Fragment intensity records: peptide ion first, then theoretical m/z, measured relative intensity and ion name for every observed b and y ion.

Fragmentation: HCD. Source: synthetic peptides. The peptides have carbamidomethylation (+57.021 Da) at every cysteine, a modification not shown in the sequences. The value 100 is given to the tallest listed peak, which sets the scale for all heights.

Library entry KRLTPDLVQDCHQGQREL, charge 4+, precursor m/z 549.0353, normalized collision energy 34
(132.102, 7) [y1] (199.647, 4) [b3²⁺] (250.171, 5) [b4²⁺] (285.203, 11) [b2] (298.698, 14) [b5²⁺] (343.163, 7) [y8³⁺]
(356.211, 100) [b6²⁺] (398.287, 4) [b3] (412.753, 71) [b7²⁺] (417.246, 16) [y3] (434.225, 32) [y7²⁺] (457.214, 4) [y11³⁺]
(462.287, 14) [b8²⁺] (499.335, 32) [b4] (514.241, 64) [y8²⁺] (526.317, 4) [b9²⁺] (545.304, 11) [y4] (565.602, 9) [y14³⁺]
(571.754, 54) [y9²⁺] (583.830, 9) [b10²⁺] (602.326, 86) [y5] (635.783, 80) [y10²⁺] (685.318, 82) [y11²⁺] (711.415, 95) [b6]
(730.384, 52) [y6] (741.860, 21) [y12²⁺] (799.373, 14) [y13²⁺] (824.499, 48) [b7] (847.899, 4) [y14²⁺] (867.443, 14) [y7]
(923.567, 7) [b8] (1027.474, 9) [y8] (1142.501, 9) [y9] (1270.559, 4) [y10]

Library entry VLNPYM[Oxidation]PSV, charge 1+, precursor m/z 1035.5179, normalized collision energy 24
(302.171, 2) [y3] (327.203, 2) [b3] (449.206, 13) [y4] (587.319, 6) [b5] (709.323, 59) [y6] (734.354, 100) [b6]
(823.365, 23) [y7] (831.407, 2) [b7] (918.439, 5) [b8]

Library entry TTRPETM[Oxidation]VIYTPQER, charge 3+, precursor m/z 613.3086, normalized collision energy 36
(175.119, 17) [y1] (203.103, 2) [b2] (265.140, 9) [y4²⁺] (304.162, 5) [y2] (343.677, 3) [b6²⁺] (417.195, 18) [b7²⁺]
(432.220, 4) [y3] (466.729, 9) [b8²⁺] (529.273, 47) [y4] (585.299, 7) [b5] (630.321, 27) [y5] (686.347, 15) [b6]
(793.384, 100) [y6] (833.382, 42) [b7] (906.468, 24) [y7] (932.451, 30) [b8] (1005.536, 6) [y8] (1045.535, 9) [b9]

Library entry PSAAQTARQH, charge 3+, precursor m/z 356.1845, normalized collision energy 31
(156.077, 58) [y1] (185.092, 24) [b2] (256.129, 11) [b3] (284.135, 6) [y2] (306.664, 9) [y5²⁺] (327.166, 11) [b4]
(370.694, 11) [y6²⁺] (406.212, 22) [y7²⁺] (440.236, 23) [y3] (441.731, 7) [y8²⁺] (485.247, 6) [y9²⁺] (511.274, 50) [y4]
(612.321, 100) [y5] (740.380, 50) [y6] (811.417, 41) [y7]

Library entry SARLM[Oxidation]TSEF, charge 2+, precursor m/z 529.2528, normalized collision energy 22
(159.076, 2) [b2] (166.086, 65) [y1] (295.129, 12) [y2] (315.178, 4) [b3] (338.676, 3) [b6²⁺] (382.192, 5) [b7²⁺]
(428.262, 3) [b4] (446.713, 44) [b8²⁺] (483.209, 7) [y4] (575.297, 18) [b5] (630.244, 1) [y5] (676.345, 20) [b6]
(743.328, 2) [y6] (763.377, 39) [b7] (892.419, 100) [b8] (899.429, 3) [y7]

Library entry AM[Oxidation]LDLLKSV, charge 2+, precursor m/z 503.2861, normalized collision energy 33
(118.086, 12) [y1] (205.118, 46) [y2] (219.080, 100) [b2] (332.164, 14) [b3] (333.213, 75) [y3] (444.747, 1) [b8²⁺]
(446.297, 21) [y4] (447.191, 23) [b4] (467.768, 5) [y8²⁺] (559.381, 16) [y5] (560.275, 17) [b5] (673.359, 6) [b6]
(674.408, 30) [y6] (787.492, 42) [y7] (888.486, 2) [b8] (934.528, 2) [y8]

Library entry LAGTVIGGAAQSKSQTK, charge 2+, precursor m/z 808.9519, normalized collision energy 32
(147.113, 17) [y1] (185.128, 12) [b2] (242.150, 10) [b3] (248.160, 13) [y2] (343.198, 25) [b4] (442.266, 30) [b5]
(463.251, 15) [y4] (531.781, 18) [y11²⁺] (588.323, 7) [y12²⁺] (637.857, 12) [y13²⁺] (678.378, 16) [y6] (716.891, 17) [y15²⁺]
(752.410, 10) [y16²⁺] (877.474, 21) [y8] (948.511, 12) [y9] (1005.532, 21) [y10] (1062.554, 100) [y11] (1175.638, 76) [y12]
(1274.706, 24) [y13] (1432.775, 9) [y15]

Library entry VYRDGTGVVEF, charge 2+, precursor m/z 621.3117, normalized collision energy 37
(166.086, 52) [y1] (263.139, 3) [b2] (295.129, 3) [y2] (375.182, 2) [b7²⁺] (419.240, 5) [b3] (474.251, 2) [b9²⁺]
(534.267, 5) [b4] (591.289, 2) [b5] (692.336, 3) [b6] (749.358, 72) [b7] (848.426, 100) [b8] (947.495, 30) [b9]
(979.484, 4) [y9] (1076.537, 15) [b10] (1142.548, 1) [y10]

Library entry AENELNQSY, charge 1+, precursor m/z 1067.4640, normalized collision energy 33
(182.081, 14) [y1] (201.087, 28) [b2] (269.113, 5) [y2] (315.130, 53) [b3] (397.172, 10) [y3] (444.173, 100) [b4]
(511.215, 8) [y4] (557.257, 32) [b5] (624.299, 2) [y5] (671.299, 18) [b6] (799.358, 17) [b7] (886.390, 4) [b8]